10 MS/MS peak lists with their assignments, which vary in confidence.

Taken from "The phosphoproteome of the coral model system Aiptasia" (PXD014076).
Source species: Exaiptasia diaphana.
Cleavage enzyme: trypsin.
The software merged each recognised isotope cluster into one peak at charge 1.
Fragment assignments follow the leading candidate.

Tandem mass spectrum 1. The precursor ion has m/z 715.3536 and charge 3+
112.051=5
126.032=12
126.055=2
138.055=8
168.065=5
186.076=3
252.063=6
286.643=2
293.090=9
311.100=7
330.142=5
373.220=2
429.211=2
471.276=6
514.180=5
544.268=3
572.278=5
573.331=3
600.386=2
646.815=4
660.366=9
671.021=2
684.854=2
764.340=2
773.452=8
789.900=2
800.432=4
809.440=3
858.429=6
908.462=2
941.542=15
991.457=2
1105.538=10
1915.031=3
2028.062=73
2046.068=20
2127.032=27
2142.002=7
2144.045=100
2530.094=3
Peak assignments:
y(3): 373.220
y(5): 573.331
y(6): 660.366
y(7): 773.452
y(9): 941.542
y(9)²⁺: 471.276
y(12)²⁺: 646.815
y(15)²⁺: 789.900
y(16)²⁺: 858.429
b(3): 330.142
b(4): 429.211
y(16)-H3PO4²⁺: 809.440
b(11)-H3PO4: 1105.538
parent: 2144.045
Top candidate: NSQVHSAKPSS[Phospho]PALSTVPTR (fair, 75%); NSQVHSAKPS[Phospho]SPALSTVPTR (speculative, 15%)
Same sequence; the site is what is uncertain.
Precursor neutral mass: 2143.039 Da

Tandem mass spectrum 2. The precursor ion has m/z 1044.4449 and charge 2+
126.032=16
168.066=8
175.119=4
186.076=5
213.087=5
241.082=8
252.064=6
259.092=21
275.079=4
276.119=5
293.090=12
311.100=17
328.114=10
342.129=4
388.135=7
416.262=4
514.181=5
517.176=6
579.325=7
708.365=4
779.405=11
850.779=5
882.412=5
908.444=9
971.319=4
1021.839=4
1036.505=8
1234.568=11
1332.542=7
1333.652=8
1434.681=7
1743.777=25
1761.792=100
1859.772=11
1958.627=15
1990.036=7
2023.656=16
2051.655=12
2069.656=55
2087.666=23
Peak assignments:
y(1): 175.119
y(3): 416.262
y(4): 579.325
y(5): 708.365
y(6): 779.405
y(7): 908.444
y(8): 1036.505
y(10): 1332.542
y(15): 1859.772
y(10)-H3PO4: 1234.568
y(11)-H3PO4: 1333.652
y(12)-H3PO4: 1434.681
y(15)-H3PO4: 1761.792
internal-PDD: 328.114
Top candidate: DLPDDTVS[Phospho]EQEAEYQIR (firm, 99%)
Calculated mass: 2086.8732 Da; Share of listed intensity explained: 40%; Precursor neutral mass: 2086.875 Da

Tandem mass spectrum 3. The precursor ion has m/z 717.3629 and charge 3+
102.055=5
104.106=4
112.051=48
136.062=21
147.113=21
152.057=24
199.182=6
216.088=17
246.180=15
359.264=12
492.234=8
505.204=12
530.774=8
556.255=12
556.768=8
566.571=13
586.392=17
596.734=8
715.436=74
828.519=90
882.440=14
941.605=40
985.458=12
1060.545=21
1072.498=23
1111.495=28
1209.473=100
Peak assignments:
y(1): 147.113
y(2): 246.180
y(3): 359.264
y(5): 586.392
y(6): 715.436
y(7): 828.519
y(8): 941.605
b(9)²⁺: 505.204
b(11): 1209.473
b(11)-H3PO4: 1111.495
b(11)-H3PO4²⁺: 556.255
b(11)-NH3²⁺: 596.734
imm. E: 102.055
Top candidate: S[Phospho]ESGRPLSDAEILEQVIVK (fair, 70%); SES[Phospho]GRPLSDAEILEQVIVK (speculative, 10%); SESGRPLS[Phospho]DAEILEQVIVK (speculative, 5%)
Same sequence; the site is what is uncertain.
Precursor neutral mass: 2149.067 Da

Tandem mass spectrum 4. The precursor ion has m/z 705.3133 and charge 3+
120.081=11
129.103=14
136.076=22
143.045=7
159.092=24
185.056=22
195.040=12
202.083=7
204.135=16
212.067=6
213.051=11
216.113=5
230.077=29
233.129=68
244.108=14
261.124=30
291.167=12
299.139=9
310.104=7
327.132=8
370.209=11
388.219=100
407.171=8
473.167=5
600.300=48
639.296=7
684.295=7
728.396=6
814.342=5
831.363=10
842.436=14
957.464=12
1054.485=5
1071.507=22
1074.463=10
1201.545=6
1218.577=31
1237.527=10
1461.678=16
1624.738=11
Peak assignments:
y(2): 204.135
y(3): 291.167
y(4): 388.219
y(6): 600.300
y(7): 728.396
y(8): 842.436
y(9): 957.464
y(10): 1071.507
y(11): 1218.577
y(13): 1461.678
y(14): 1624.738
b(2): 230.077
b(3): 327.132
y(1)-H2O: 129.103
y(4)-H2O: 370.209
y(10)-NH3: 1054.485
y(11)-NH3: 1201.545
b(2)-H2O: 212.067
b(2)-NH3: 213.051
b(3)-NH3: 310.104
b(4)-NH3: 473.167
a(2): 202.083
a(3): 299.139
internal-GW-CO: 216.113
internal-PY-CO: 233.129
internal-GW: 244.108
internal-PY: 261.124
internal-YGW: 407.171
imm. F: 120.081
imm. Y: 136.076
imm. W: 159.092
Top candidate: DNPYYGWFNDNKPDPSGK (firm, 99%)
Calculated mass: 2112.9177 Da; Share of listed intensity explained: 87%; Precursor neutral mass: 2112.918 Da

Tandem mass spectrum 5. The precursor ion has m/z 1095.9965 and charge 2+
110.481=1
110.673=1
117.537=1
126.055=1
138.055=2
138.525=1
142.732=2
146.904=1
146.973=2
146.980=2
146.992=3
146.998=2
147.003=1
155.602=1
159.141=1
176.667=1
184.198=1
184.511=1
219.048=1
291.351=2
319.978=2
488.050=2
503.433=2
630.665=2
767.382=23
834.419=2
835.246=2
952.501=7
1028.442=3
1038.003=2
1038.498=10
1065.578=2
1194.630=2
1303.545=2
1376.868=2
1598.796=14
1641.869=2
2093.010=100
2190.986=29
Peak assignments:
y(7): 767.382
y(9): 952.501
y(10): 1065.578
y(11): 1194.630
y(15): 1598.796
y(16)-H3PO4²⁺: 834.419
b(11)-H3PO4: 1028.442
parent: 2190.986
Top candidate: [Gln->pyro-Glu]-QGGTVS[Phospho]PSGYELGKPFFSGGR (good, 85%)
Calculated mass: 2189.9783 Da; Share of listed intensity explained: 34%; Precursor neutral mass: 2189.978 Da

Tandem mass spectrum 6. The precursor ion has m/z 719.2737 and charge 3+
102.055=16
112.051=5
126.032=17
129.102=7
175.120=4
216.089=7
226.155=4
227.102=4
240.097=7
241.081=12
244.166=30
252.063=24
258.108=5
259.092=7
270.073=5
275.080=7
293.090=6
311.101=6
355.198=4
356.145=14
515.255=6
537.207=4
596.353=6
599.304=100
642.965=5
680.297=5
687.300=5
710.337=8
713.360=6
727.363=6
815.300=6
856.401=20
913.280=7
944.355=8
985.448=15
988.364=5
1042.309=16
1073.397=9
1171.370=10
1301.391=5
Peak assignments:
y(2): 244.166
y(5): 599.304
y(6): 727.363
y(7): 856.401
y(8): 985.448
b(7): 913.280
b(9): 1171.370
y(1)-H2O: 129.102
y(2)-H2O: 226.155
y(3)-H2O: 355.198
y(6)-NH3: 710.337
b(2)-NH3: 227.102
b(3)-NH3: 356.145
b(7)-H3PO4: 815.300
b(8)-H3PO4: 944.355
b(9)-H3PO4: 1073.397
internal-EQ-H2O: 240.097
internal-EE-H2O: 241.081
internal-EQ: 258.108
internal-EE: 259.092
imm. E: 102.055
Top candidate: DKES[Phospho]EDEEEEEQPEEPK (good, 90%)
Calculated mass: 2154.8002 Da; Share of listed intensity explained: 67%; Precursor neutral mass: 2154.799 Da

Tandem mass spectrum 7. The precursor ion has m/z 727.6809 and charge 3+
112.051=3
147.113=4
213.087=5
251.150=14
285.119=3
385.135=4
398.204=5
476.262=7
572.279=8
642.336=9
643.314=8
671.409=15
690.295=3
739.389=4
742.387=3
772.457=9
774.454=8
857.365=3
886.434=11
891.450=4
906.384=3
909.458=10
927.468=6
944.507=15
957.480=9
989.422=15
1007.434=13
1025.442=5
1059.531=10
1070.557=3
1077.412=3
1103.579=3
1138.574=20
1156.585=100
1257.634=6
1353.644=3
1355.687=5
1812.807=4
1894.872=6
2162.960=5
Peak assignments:
y(1): 147.113
y(6): 671.409
y(7): 772.457
y(9): 944.507
y(10): 1059.531
y(11): 1156.585
y(12): 1257.634
b(2): 251.150
b(4): 476.262
b(9): 1025.442
y(11)-H2O: 1138.574
b(6)-H3PO4: 642.336
b(7)-H3PO4: 739.389
b(8)-H2O: 906.384
b(9)-H3PO4: 927.468
b(9)-H2O: 1007.434
internal-PD: 213.087
internal-PDGD: 385.135
Top candidate: LHPQPS[Phospho]PSTPDGDTPTQVVK (firm, 99%)
Calculated mass: 2180.0151 Da; Share of listed intensity explained: 66%; Precursor neutral mass: 2180.021 Da

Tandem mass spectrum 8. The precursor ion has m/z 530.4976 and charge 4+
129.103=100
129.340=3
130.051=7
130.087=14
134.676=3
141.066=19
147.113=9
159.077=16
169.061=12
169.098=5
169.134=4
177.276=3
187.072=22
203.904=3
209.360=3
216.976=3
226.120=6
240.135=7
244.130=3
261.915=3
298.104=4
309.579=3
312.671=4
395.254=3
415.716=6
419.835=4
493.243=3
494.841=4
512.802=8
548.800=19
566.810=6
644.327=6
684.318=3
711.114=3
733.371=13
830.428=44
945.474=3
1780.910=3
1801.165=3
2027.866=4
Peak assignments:
y(1): 147.113
y(6): 733.371
y(7): 830.428
y(7)²⁺: 415.716
y(11)²⁺: 644.327
b(2): 187.072
y(1)-H2O: 129.103
y(1)-NH3: 130.087
b(2)-H2O: 169.061
b(3)-H2O: 298.104
a(2): 159.077
internal-PAEEEK: 684.318
Top candidate: EGEGESDKAEEKPAEEEKK (good, 90%)
Calculated mass: 2117.9601 Da; Share of listed intensity explained: 64%; Precursor neutral mass: 2117.961 Da

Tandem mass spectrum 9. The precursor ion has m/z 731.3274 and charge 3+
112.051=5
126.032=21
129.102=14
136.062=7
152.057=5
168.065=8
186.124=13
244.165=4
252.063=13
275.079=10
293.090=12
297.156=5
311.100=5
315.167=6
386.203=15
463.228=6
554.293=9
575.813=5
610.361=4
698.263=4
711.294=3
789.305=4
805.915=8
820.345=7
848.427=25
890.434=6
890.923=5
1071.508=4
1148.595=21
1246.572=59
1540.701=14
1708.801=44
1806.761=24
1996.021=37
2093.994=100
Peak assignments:
y(11): 1246.572
y(16): 1806.761
b(2): 186.124
b(3): 315.167
b(4): 386.203
b(6): 554.293
y(1)-H2O: 129.102
y(11)-H3PO4: 1148.595
y(14)-H3PO4: 1540.701
y(16)-H3PO4: 1708.801
b(3)-H2O: 297.156
b(9)-H3PO4: 848.427
Top candidate: GKEAPAPQS[Phospho]PPPS[Phospho]PEKEASK (tentative, 50%); GKEAPAPQS[Phospho]PPPSPEKEAS[Phospho]K (speculative, 35%)
Same sequence; the site is what is uncertain.
Precursor neutral mass: 2190.960 Da

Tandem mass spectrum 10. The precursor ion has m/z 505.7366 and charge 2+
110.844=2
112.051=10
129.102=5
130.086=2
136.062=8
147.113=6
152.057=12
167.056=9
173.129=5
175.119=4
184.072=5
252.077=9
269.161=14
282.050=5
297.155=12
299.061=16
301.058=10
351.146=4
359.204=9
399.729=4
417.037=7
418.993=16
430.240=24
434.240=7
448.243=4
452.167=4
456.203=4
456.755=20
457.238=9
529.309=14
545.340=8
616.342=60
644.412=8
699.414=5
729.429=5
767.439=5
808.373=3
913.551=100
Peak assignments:
y(1): 175.119
y(3): 359.204
y(4): 430.240
y(5): 529.309
y(6): 616.342
y(7): 729.429
b(2): 282.050
y(8)-H3PO4²⁺: 399.729
b(2)-H3PO4: 184.072
b(3)-H3PO4: 297.155
Top candidate: NS[Phospho]LSVAPSR (firm, 99%)
Calculated mass: 1009.4594 Da; Share of listed intensity explained: 31%; Precursor neutral mass: 1009.459 Da